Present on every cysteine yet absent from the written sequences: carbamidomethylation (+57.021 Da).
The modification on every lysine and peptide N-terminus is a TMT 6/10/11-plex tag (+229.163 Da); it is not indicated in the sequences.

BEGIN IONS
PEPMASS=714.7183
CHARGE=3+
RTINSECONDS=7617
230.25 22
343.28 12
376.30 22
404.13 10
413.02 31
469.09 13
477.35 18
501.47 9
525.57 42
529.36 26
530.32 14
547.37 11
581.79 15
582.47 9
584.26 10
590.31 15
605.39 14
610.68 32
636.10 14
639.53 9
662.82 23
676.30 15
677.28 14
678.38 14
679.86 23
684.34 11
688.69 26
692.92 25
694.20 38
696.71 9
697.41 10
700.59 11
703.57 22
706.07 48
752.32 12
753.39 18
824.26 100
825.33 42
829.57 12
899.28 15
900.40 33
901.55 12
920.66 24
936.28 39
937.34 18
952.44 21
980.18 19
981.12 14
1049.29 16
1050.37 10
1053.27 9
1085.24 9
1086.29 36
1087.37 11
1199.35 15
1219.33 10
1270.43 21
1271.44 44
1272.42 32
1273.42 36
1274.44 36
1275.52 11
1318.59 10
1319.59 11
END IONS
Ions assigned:
590.31  y5
824.26  y7
413.02  y7 2+
547.37  y10 2+
900.40  y16 2+
343.28  b1
678.38  b4
936.28  b6
525.57  b7 2+
581.79  b8 2+
610.68  b9 2+
920.66  b15 2+
1318.59  b10 or y12-NH3
825.33  y7 isotope
937.34  b6 isotope
First choice: LATYEEILGVPHASEQR (very high, 99%)
PTMs: only the fixed ones; Theoretical neutral mass: 2141.1320 Da; Error: +0.5 ppm; Taxon: Homo sapiens; Observed mass: 2141.133 Da; Stretches of unproven order: A2-Y4, P11-H12, A13-E15, Q16-R17

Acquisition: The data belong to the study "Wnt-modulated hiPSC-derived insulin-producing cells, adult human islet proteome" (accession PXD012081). The material is from Homo sapiens. Digestion protease: trypsin. Run on Orbitrap Fusion, fragmented with CID. Fragment masses are of low resolution, good to about 0.5 m/z.